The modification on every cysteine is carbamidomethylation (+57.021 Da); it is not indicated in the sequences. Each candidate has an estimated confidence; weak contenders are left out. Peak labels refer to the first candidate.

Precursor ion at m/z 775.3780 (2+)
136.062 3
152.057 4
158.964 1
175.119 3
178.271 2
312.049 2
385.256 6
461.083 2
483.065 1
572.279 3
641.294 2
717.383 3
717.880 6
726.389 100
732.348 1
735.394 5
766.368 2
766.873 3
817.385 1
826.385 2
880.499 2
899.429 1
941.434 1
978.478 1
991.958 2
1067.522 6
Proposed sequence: no peptide assigned
Neutral mass: 1548.741 Da

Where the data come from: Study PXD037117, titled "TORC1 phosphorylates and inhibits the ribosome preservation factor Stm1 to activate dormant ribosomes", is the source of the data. Species in the dataset: Saccharomyces cerevisiae and Homo sapiens. Sample conditions: extract: phosphopeptides (Fe(III)-IMAC enrichment). Measured on Orbitrap Fusion Lumos.